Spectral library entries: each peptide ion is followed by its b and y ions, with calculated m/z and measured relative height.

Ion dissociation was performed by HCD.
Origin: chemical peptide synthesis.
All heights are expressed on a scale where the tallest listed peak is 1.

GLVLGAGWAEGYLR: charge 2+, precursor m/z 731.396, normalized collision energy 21
  171.113:0.12 b2
  175.119:0.08 y1
  270.181:1.00 b3
  288.203:0.11 y2
  383.265:0.32 b4
  440.287:0.15 b5
  451.266:0.05 y3
  476.238:0.01 y8^2
  508.288:0.21 y4
  511.324:0.38 b6
  511.756:0.02 y9^2
  540.267:0.04 y10^2
  568.345:0.17 b7
  596.809:0.69 y11^2
  637.330:0.23 y5
  646.343:0.30 y12^2
  702.885:0.01 y13^2
  708.367:0.45 y6
  754.425:0.16 b8
  825.462:0.08 b9
  894.447:0.27 y7
  951.468:0.69 y8
  954.504:0.07 b10
  1011.526:0.02 b11
  1022.505:0.28 y9
  1079.527:0.99 y10
  1174.589:0.04 b12
  1192.611:0.28 y11
  1287.673:0.03 b13
  1291.679:0.02 y12

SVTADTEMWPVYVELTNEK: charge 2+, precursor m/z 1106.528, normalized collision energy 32
  147.113:0.02 y1
  187.108:0.16 b2
  276.155:0.03 y2
  288.155:0.13 b3
  359.193:0.03 b4
  390.198:0.10 y3
  474.219:0.09 b5
  491.246:0.21 y4
  575.267:0.07 b6
  596.316:0.01 y10^2
  604.330:0.22 y5
  689.356:0.02 y11^2
  704.310:0.10 b7
  733.373:0.26 y6
  832.441:0.15 y7
  835.350:0.08 b8
  927.435:0.01 y15^2
  995.504:0.18 y8
  1021.430:0.05 b9
  1094.573:0.04 y9
  1118.482:0.01 b10
  1191.626:1.00 y10
  1377.705:0.30 y11
  1508.745:0.12 y12
  1637.788:0.05 y13
  1738.836:0.03 y14
  1853.863:0.03 y15

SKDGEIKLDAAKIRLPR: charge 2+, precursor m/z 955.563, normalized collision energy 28
  175.119:0.05 y1
  272.172:0.06 y2
  385.256:0.05 y3
  462.809:0.03 y8^2
  517.225:0.03 b5
  541.357:0.03 y4
  630.309:0.05 b6
  640.912:0.02 y11^2
  654.441:0.03 y5
  697.454:0.13 y12^2
  758.404:0.03 b7
  790.486:1.00 y14^2
  847.999:0.11 y15^2
  868.507:0.02 b16^2
  871.488:0.04 b8
  924.610:0.63 y8
  986.515:0.50 b9
  1039.637:0.07 y9
  1152.721:0.03 y10
  1280.816:0.03 y11
  1638.954:0.02 b15

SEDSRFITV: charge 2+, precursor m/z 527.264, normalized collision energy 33
  118.086:0.25 y1
  217.082:0.36 b2
  219.134:0.65 y2
  288.125:0.03 b5^2
  332.109:0.05 b3
  361.659:0.04 b6^2
  418.201:0.01 b7^2
  468.725:0.02 b8^2
  575.242:0.25 b5
  635.388:0.04 y5
  722.310:0.46 b6
  722.420:0.24 y6
  835.394:0.61 b7
  837.446:1.00 y7
  936.442:0.20 b8
  966.489:0.05 y8

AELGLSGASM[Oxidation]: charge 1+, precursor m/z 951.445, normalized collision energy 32
  166.053:0.35 y1
  201.087:0.24 b2
  253.085:1.00 y2
  314.171:0.12 b3
  324.122:0.17 y3
  371.193:0.37 b4
  381.144:0.17 y4
  468.176:0.37 y5
  484.277:0.07 b5
  571.309:0.05 b6
  581.260:0.06 y6
  628.330:0.05 b7
  638.281:0.05 y7
  699.367:0.05 b8
  751.365:0.04 y8
  786.399:0.01 b9

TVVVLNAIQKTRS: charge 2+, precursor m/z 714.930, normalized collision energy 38
  106.050:0.01 y1
  201.123:1.00 b2
  262.151:0.03 y2
  300.192:0.61 b3
  363.199:0.07 y3
  399.260:0.10 b4
  402.240:0.03 y7^2
  459.262:0.06 y8^2
  491.294:0.08 y4
  512.344:0.02 b5
  515.804:0.08 y9^2
  565.338:0.04 y10^2
  614.872:0.04 y11^2
  619.352:0.20 y5
  732.436:0.18 y6
  803.473:0.21 y7
  917.516:0.58 y8
  1030.600:0.62 y9
  1129.669:0.39 y10
  1228.737:0.24 y11

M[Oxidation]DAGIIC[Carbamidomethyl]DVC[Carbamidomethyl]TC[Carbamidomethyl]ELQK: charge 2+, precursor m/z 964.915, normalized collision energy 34
  147.113:0.09 y1
  263.070:0.99 b2
  275.171:0.12 y2
  334.107:0.70 b3
  388.255:0.19 y3
  391.128:1.00 b4
  504.212:0.43 b5
  517.298:0.12 y4
  617.296:0.06 b6
  677.329:0.25 y5
  778.376:0.28 y6
  938.407:0.44 y7
  991.422:0.02 b9
  1037.475:0.30 y8
  1151.453:0.02 b10
  1152.502:0.28 y9
  1312.533:0.64 y10
  1425.617:0.54 y11
  1538.701:0.06 y12
  1595.723:0.14 y13

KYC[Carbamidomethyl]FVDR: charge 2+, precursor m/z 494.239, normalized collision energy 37
  175.119:0.61 y1
  290.146:0.06 y2
  292.166:0.05 b2
  348.660:0.01 y5^2
  389.214:0.10 y3
  452.196:0.01 b3
  536.283:0.27 y4
  599.265:0.01 b4
  696.313:0.88 y5
  813.360:0.01 b6
  859.377:1.00 y6